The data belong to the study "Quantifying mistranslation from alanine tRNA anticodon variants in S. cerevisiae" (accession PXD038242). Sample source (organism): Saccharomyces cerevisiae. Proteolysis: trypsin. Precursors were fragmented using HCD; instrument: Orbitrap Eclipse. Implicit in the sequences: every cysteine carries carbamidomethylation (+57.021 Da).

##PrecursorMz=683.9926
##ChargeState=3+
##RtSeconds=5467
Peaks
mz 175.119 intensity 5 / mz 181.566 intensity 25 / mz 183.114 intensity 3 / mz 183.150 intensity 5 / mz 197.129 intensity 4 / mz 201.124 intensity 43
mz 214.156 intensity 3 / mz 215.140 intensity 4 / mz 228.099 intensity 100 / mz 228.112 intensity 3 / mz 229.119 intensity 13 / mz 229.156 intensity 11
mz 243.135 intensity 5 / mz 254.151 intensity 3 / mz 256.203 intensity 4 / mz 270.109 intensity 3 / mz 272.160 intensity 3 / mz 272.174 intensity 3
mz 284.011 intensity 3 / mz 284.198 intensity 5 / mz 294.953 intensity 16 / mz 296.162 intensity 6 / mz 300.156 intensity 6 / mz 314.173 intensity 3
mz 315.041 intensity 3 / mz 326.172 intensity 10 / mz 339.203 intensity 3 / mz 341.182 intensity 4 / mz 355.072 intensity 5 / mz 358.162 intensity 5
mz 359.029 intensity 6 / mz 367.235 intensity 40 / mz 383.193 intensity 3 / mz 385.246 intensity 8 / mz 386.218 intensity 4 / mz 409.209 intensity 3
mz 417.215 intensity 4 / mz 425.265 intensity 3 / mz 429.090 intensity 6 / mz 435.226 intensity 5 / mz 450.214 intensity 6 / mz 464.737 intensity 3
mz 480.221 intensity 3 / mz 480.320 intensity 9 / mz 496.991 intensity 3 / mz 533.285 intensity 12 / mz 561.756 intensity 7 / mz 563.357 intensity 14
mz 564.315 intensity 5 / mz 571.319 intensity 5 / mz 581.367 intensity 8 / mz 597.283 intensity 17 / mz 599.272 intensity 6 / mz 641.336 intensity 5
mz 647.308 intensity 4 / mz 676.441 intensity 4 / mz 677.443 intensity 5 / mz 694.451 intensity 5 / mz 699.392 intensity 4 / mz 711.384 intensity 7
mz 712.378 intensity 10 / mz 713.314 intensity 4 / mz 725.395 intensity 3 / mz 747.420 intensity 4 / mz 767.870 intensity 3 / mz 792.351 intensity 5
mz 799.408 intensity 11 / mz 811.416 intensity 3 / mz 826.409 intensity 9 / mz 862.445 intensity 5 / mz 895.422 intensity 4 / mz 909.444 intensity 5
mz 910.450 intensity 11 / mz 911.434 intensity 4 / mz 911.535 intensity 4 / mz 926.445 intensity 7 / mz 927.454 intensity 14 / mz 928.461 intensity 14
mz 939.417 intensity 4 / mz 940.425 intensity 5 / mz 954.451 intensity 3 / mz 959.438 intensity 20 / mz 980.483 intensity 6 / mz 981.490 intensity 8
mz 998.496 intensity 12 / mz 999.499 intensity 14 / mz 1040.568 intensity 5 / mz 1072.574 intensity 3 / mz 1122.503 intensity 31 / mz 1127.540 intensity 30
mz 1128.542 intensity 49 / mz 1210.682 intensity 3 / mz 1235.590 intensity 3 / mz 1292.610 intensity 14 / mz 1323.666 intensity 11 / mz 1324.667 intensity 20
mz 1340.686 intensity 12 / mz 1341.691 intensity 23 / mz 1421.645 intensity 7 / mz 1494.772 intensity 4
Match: DLESALEGIYCSASEHLR
How sure: 0.99
Chemical formula: C86H136N24O32S; Intensity explained: 25%; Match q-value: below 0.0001; Observed mass: 2048.956 Da; Order not fixed by the main ion series: D1-L2, S4-A5, S14-E15, H16-L17
Interpreted peaks:
- 175.119: y1
- 201.124: a2
- 229.119: b2
- 254.151: int. SAL-H2O
- 272.160: int. SAL
- 296.162: int. ALE-H2O
- 300.156: int. LEG
- 314.173: int. ALE
- 358.162: b3
- 425.265: y3
- 480.221: y8^2
- 561.756: y9^2
- 641.336: y5
- 712.378: y6
- 767.870: y13^2
- 799.408: y7
- 910.450: b9-H2O
- 911.434: y16^2
- 928.461: b9
- 959.438: y8
- 1122.503: y9
- 1235.590: y10
- 1292.610: y11
- 1421.645: y12